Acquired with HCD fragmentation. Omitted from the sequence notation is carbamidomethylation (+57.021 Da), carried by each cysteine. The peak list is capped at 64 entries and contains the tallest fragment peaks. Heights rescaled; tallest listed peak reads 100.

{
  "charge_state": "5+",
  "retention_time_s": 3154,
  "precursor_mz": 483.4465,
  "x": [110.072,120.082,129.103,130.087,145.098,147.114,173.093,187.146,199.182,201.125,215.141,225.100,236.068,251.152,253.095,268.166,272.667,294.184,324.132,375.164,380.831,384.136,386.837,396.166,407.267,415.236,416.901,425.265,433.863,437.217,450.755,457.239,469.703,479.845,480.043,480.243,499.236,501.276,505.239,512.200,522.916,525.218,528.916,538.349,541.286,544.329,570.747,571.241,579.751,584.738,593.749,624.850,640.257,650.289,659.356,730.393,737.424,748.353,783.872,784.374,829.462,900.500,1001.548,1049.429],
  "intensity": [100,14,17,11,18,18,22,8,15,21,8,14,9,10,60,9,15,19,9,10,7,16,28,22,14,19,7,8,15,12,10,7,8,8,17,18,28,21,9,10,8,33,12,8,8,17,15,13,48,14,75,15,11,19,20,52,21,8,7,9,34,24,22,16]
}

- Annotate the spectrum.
  147.114 (y(1)) | 294.184 (y(2)) | 407.267 (y(3)) | 544.329 (y(4)) | 272.667 (y(4)^2) | 659.356 (y(5)) | 730.393 (y(6)) | 829.462 (y(7)) | 415.236 (y(7)^2) | 900.500 (y(8)) | 450.755 (y(8)^2) | 1001.548 (y(9)) | 501.276 (y(9)^2) | 253.095 (b(2)) | 384.136 (b(3)) | 512.200 (b(4)) | 640.257 (b(5)) | 1049.429 (b(9)) | 525.218 (b(9)^2) | 593.749 (b(10)^2) | 396.166 (b(10)^3) | 650.289 (b(11)^2) | 433.863 (b(11)^3) | 505.239 (b(13)^3) | 528.916 (b(14)^3) | 129.103 (y(1)-18) | 130.087 (y(1)-17) | 584.738 (b(10)-18^2) | 748.353 (b(13)-18^2) | 783.872 (b(14)-18^2) | 225.100 (a(2)) | 479.845 (prec-18^5) | 480.043 (prec-17^5) | 145.098 (int. TA-28) | 173.093 (int. TA) | 187.146 (int. IT-28) | 215.141 (int. IT) | 251.152 (int. HL) | 324.132 (int. ADH) | 437.217 (int. ADHL) | 110.072 (immonium H) | 120.082 (immonium F) | 480.243 (prec-17^5 iso1) | 784.374 (b(14)-18^2 iso1)

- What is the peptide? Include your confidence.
  DHMQQHSGQHLITAVADHLFK
Posterior probability: 99%

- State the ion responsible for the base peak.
  Assignment for m/z 110.072: immonium H, i.e. the immonium ion of histidine.

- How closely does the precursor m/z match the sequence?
  The m/z calculates to 483.4424, so the error is +8.4 ppm.

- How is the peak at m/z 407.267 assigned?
  The peak at m/z 407.267 is the ion y(3), which here means the last 3 residues (LFK), charge 1+.